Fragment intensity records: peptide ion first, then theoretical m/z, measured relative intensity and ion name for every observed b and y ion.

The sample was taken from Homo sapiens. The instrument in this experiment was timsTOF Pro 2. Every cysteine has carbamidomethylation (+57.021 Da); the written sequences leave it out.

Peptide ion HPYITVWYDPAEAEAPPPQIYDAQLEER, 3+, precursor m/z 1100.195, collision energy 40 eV
(1555.775; 74) (y13+)
(1472.684; 28) (b12+)
(1458.722; 79) (y12+)
(1175.552; 65) (b9+)
(1138.555; 94) (b20++)
(1136.558; 28) (y9+)
(1082.013; 68) (b19++)
(1062.516; 133) (y19++)
(1060.525; 28) (b8+)
(1023.474; 34) (y8+)
(920.931; 147) (b16++)
(913.950; 142) (y16++)
(872.404; 224) (b15++)
(860.411; 40) (y7+)
(836.886; 348) (b14++)
(813.910; 312) (y14++)
(778.391; 1000) (y13++)
(772.364; 178) (b13++)
(745.384; 31) (y6+)
(736.846; 116) (b12++)
(729.865; 116) (y12++)
(711.382; 142) (b6+)
(681.338; 136) (y11++)
(674.347; 85) (y5+)
(672.325; 167) (b11++)
(636.806; 85) (b10++)
(546.288; 62) (y4+)
(511.266; 31) (b4+)
(433.204; 62) (y3+)
(304.162; 85) (y2+)

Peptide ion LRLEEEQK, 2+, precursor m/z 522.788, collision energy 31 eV
(898.463; 269) (b7+)
(775.383; 242) (y6+)
(770.404; 1000) (b6+)
(662.299; 81) (y5+)
(641.362; 785) (b5+)
(533.257; 463) (y4+)
(512.319; 349) (b4+)
(404.214; 289) (y3+)
(383.277; 235) (b3+)
(275.171; 215) (y2+)
(270.192; 289) (b2+)

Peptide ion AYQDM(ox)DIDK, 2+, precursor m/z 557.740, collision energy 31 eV
(880.372; 1000) (y7+)
(752.313; 965) (y6+)
(637.286; 76) (y5+)
(490.251; 255) (y4+)
(375.224; 324) (y3+)
(363.166; 76) (b3+)
(262.140; 290) (y2+)
(235.108; 172) (b2+)

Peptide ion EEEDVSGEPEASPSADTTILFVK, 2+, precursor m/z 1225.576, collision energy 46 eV
(1349.731; 62) (y13+)
(1259.491; 62) (b12+)
(1191.662; 327) (y11+)
(1172.459; 340) (b11+)
(1101.422; 284) (b10+)
(1094.609; 216) (y10+)
(1007.577; 154) (y9+)
(875.326; 1000) (b8+)
(821.513; 216) (y7+)
(746.284; 62) (b7+)
(689.262; 580) (b6+)
(619.418; 161) (y5+)
(602.230; 451) (b5+)
(506.334; 290) (y4+)
(503.162; 549) (b4+)
(393.250; 167) (y3+)
(388.135; 340) (b3+)

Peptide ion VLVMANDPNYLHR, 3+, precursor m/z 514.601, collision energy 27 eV
(1099.528; 182) (y9+)
(1028.491; 955) (y8+)
(914.448; 348) (y7+)
(799.421; 788) (y6+)
(743.376; 394) (b7+)
(721.864; 742) (y12++)
(702.368; 773) (y5+)
(665.322; 1000) (y11++)
(615.788; 864) (y10++)
(588.325; 758) (y4+)
(550.268; 955) (y9++)
(514.749; 849) (y8++)
(425.262; 939) (y3+)
(400.214; 924) (y6++)
(351.688; 758) (y5++)
(312.228; 712) (b3+)
(312.178; 530) (y2+)
(213.160; 894) (b2+)

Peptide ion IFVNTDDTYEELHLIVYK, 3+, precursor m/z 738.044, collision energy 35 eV
(1306.704; 89) (y10+)
(1143.641; 89) (y9+)
(1050.020; 455) (y17++)
(976.486; 699) (y16++)
(926.952; 342) (y15++)
(906.420; 163) (b8+)
(885.556; 98) (y7+)
(869.930; 236) (y14++)
(819.406; 415) (y13++)
(772.472; 89) (y6+)
(761.893; 260) (y12++)
(704.380; 342) (y11++)
(653.856; 342) (y10++)
(635.413; 521) (y5+)
(575.319; 81) (b5+)
(522.329; 268) (y4+)
(507.803; 521) (y8++)
(474.271; 390) (b4+)
(409.245; 179) (y3+)
(386.739; 480) (y6++)
(360.228; 236) (b3+)
(310.176; 228) (y2+)
(261.160; 1000) (b2+)